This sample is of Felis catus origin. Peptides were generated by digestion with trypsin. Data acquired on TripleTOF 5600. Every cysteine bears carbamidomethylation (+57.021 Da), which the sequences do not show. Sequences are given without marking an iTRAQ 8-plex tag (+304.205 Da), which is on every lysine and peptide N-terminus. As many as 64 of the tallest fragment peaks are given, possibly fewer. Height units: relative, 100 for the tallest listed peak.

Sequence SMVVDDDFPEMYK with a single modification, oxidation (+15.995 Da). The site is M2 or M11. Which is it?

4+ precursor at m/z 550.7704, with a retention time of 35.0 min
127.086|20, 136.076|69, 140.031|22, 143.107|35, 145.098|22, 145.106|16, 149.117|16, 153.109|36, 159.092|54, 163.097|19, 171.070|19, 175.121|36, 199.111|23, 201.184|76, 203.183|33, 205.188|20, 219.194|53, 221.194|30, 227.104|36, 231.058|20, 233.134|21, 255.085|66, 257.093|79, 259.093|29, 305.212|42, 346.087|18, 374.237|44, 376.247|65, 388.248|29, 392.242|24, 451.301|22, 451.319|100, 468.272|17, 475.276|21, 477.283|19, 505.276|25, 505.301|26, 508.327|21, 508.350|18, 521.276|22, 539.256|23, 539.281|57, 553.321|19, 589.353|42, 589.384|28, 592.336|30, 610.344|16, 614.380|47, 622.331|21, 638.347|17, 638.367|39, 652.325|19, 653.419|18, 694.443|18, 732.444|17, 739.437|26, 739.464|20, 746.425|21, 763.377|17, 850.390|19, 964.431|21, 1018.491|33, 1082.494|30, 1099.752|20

Placement on M2 fits b2+ at 539.281, b3+ at 638.347 and b7+ at 1082.494; placement on M11 does not. site: M2 | peptide: SM(+15.99)VVDDDFPEMYK.

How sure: 99%
Fragment annotation: [(136.08, "immonium Y"), (305.21, "cleaved tag"), (392.24, "b1+"), (451.32, "y1+"), (521.28, "b2-H2O+"), (539.28, "b2+"), (610.34, "a3+"), (614.38, "y2+"), (638.35, "b3+"), (1018.49, "b7-CH4SO+"), (1082.49, "b7+")]